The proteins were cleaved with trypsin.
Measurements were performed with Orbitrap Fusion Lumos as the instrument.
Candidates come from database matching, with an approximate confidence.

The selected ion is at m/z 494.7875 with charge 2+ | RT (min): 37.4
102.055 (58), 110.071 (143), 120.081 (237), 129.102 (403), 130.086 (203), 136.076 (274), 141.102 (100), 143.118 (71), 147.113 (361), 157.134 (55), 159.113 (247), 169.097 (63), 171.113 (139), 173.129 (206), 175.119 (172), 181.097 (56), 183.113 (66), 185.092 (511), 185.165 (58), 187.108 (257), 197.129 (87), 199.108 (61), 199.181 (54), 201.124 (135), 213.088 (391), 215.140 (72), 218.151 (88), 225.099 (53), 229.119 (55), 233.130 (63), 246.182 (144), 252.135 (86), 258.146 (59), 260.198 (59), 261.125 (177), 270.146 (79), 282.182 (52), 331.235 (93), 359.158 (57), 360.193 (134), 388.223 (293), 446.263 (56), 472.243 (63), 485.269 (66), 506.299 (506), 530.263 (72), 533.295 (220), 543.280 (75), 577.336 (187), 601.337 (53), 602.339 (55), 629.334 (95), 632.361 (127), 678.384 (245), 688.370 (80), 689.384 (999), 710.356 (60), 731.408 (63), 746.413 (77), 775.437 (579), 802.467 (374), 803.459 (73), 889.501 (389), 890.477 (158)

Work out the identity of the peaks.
{"147.113": "y1", "218.151": "y2", "331.235": "y3", "446.263": "y4", "533.295": "y5", "632.361": "y6", "689.384": "y7", "802.467": "y8", "889.501": "y9", "187.108": "b2", "129.102": "y1-18", "130.086": "y1-17", "201.124": "y2-17", "258.146": "y5-18^2+", "169.097": "b2-18", "282.182": "b3-18", "159.113": "a2", "359.158": "int. GVSD"}

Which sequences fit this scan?
VSLGVSDLAK, probability 99%

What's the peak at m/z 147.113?
The m/z 147.113 peak is y1, meaning the last residue (K), charge 1+.